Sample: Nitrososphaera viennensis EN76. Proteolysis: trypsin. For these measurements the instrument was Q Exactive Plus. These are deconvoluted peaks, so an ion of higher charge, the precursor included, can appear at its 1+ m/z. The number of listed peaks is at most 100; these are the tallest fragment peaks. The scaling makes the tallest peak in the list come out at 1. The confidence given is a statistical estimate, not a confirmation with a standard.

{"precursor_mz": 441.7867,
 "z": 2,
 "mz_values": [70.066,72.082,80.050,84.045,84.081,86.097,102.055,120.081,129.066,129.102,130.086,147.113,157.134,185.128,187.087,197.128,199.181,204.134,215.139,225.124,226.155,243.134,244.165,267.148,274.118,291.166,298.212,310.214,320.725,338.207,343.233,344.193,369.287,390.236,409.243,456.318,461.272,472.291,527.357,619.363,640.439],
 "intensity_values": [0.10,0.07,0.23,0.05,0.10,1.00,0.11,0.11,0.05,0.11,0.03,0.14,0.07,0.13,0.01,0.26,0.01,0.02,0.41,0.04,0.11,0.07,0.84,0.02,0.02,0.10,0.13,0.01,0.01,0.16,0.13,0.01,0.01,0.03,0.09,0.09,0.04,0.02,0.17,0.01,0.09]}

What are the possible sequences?
EILALVPK
Confidence in the match: secure, 99%
Lower-ranked matches: none found

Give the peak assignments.
70.066,Imm-P
72.082,Imm-V
84.045,Imm-E-H2O
84.081,Imm-K-NH3
86.097,Imm-L/I
102.055,a1
129.102,y1-H2O
130.086,y1-NH3
147.113,y1
157.134,int LA-CO
185.128,int LA
197.128,int VP
215.139,a2
225.124,b2-H2O
226.155,y2-H2O
243.134,b2
244.165,y2
298.212,int ILA
310.214,int LVP
320.725,y6 2+
338.207,b3-H2O
343.233,y3
409.243,b4-H2O
456.318,y4
527.357,y5
640.439,y6

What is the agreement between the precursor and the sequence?
The theoretical value, m/z 441.7866, yields a relative error of +0.3 ppm.

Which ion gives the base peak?
The peak at m/z 86.097 is the ion Imm-L/I, which here means the immonium ion of leucine or isoleucine.

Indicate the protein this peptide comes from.
Putative signal transduction response regulator, receiver domain (NVIE_015260, A0A060HRE3), residues 125 to 132.

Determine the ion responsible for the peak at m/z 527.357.
mz=527.357; ion=y5; description=the last 5 residues (ALVPK), charge 1+